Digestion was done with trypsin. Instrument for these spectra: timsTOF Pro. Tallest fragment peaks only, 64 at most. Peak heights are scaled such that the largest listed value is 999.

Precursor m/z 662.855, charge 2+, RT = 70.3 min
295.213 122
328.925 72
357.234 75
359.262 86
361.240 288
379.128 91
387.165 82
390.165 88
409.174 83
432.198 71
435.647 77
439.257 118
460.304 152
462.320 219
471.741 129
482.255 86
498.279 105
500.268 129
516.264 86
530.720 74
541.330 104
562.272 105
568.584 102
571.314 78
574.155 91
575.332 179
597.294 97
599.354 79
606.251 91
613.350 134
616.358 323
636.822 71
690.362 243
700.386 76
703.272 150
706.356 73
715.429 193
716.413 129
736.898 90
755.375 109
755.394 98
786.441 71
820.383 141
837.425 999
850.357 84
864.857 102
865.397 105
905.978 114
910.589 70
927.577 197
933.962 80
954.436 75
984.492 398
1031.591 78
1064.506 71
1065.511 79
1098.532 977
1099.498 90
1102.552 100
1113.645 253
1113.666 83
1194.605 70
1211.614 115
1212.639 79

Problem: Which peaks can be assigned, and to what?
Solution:
| m/z | ion |
|---|---|
| 361.24 | y3+ |
| 460.30 | y4+ |
| 575.33 | y5+ |
| 690.36 | y6+ |
| 837.43 | y7+ |
| 984.49 | y8+ |
| 1098.53 | y9+ |
| 1211.61 | y10+ |
| 865.40 | b7+ |

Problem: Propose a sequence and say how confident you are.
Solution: ILNFFDDVLTK, 99%

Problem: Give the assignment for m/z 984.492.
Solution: For m/z 984.492, the assignment is y8+: the last 8 residues (FFDDVLTK), charge 1+.